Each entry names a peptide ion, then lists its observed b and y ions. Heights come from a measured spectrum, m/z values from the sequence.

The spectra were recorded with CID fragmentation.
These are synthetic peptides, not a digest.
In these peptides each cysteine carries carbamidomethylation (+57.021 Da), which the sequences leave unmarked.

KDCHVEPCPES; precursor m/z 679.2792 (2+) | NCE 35
244.129, 2% "b(2)"
332.145, 44% "y(3)"
404.160, 2% "b(3)"
433.695, 1% "b(7)^2"
492.176, 8% "y(4)"
513.710, 9% "b(8)^2"
541.219, 11% "b(4)"
562.237, 10% "b(9)^2"
589.229, 68% "y(5)"
615.232, 2% "y(10)^2"
626.758, 75% "b(10)^2"
640.287, 63% "b(5)"
718.271, 23% "y(6)"
769.330, 100% "b(6)"
817.340, 4% "y(7)"
866.383, 6% "b(7)"
954.399, 5% "y(8)"
1026.413, 61% "b(8)"
1114.429, 6% "y(9)"
1229.456, 5% "y(10)"

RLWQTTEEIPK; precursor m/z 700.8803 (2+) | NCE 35
244.166, 32% "y(2)"
357.250, 5% "y(3)"
456.272, 2% "b(3)"
486.292, 4% "y(4)"
522.759, 2% "b(8)^2"
584.330, 4% "b(4)"
615.335, 1% "y(5)"
627.828, 1% "b(10)^2"
685.378, 3% "b(5)"
786.426, 3% "b(6)"
915.468, 13% "b(7)"
1044.511, 42% "b(8)"
1157.595, 100% "b(9)"

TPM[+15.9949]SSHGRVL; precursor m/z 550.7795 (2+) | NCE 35
199.108, 3% "b(2)"
231.170, 2% "y(2)"
291.180, 3% "y(5)^2"
329.137, 1% "b(6)^2"
334.696, 5% "y(6)^2"
346.143, 2% "b(3)"
378.212, 3% "y(7)^2"
387.271, 8% "y(3)"
433.175, 9% "b(4)"
435.698, 42% "b(8)^2"
444.293, 40% "y(4)"
451.729, 100% "y(8)^2"
485.232, 65% "b(9)^2"
500.256, 92% "y(9)^2"
520.207, 13% "b(5)"
581.352, 36% "y(5)"
657.266, 8% "b(6)"
668.384, 20% "y(6)"
714.288, 4% "b(7)"
755.416, 38% "y(7)"
870.389, 2% "b(8)"
902.451, 12% "y(8)"

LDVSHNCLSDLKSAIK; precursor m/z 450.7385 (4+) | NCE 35
182.792, 4% "y(5)^3"
229.118, 8% "b(2)"
330.226, 41% "y(6)^2"
413.679, 2% "b(7)^2"
418.266, 3% "y(4)"
431.256, 2% "y(8)^2"
462.578, 3% "y(12)^3"
470.221, 2% "b(8)^2"
487.798, 1% "y(9)^2"
491.589, 20% "y(13)^3"
524.612, 100% "y(14)^3"
562.954, 86% "y(15)^3"
567.813, 1% "y(10)^2"
571.251, 17% "b(10)^2"
624.834, 3% "y(11)^2"
693.364, 1% "y(12)^2"
736.880, 2% "y(13)^2"
770.875, 2% "b(14)^2"

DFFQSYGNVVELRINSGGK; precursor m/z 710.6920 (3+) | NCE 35
263.103, 11% "b(2)"
366.212, 2% "y(7)^2"
410.171, 11% "b(3)"
487.275, 6% "y(9)^2"
536.809, 3% "y(10)^2"
538.230, 7% "b(4)"
575.315, 2% "y(6)"
586.343, 2% "y(11)^2"
625.262, 13% "b(5)"
671.875, 50% "y(13)^2"
753.407, 42% "y(14)^2"
788.325, 8% "b(6)"
796.923, 100% "y(15)^2"
844.500, 2% "y(8)"
845.346, 2% "b(7)"
860.952, 62% "y(16)^2"
934.487, 50% "y(17)^2"
935.460, 22% "b(16)^2"
959.389, 2% "b(8)"
973.543, 1% "y(9)"
1008.021, 2% "y(18)^2"